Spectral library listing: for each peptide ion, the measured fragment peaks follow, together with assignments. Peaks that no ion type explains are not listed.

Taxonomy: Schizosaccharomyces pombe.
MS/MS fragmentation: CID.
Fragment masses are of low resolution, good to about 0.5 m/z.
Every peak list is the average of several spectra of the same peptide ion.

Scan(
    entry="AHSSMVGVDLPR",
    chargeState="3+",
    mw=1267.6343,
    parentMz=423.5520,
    peaks=[
    (272.10, 11, "y2"),
    (307.30, 5, "b6^2"),
    (319.70, 3, "y6-18^2"),
    (328.70, 12, "y6^2"),
    (376.30, 12, "b8-18^2"),
    (378.20, 4, "y7^2"),
    (385.30, 83, "y3"),
    (386.40, 6, "y3 M+1"),
    (442.80, 9, "b9^2"),
    (499.60, 13, "b10^2"),
    (500.30, 100, "y4"),
    (501.30, 20, "y4 M+1"),
    (514.10, 8, "b5"),
    (515.20, 2, "b5 M+1"),
    (613.30, 23, "b6"),
    (614.30, 6, "b6 M+1"),
    (656.30, 13, "y6"),
    (657.40, 4, "y6 M+1"),
    (670.30, 22, "b7"),
    (671.40, 6, "b7 M+1"),
    (769.30, 2, "b8")
]
)
Estimated probability: 99%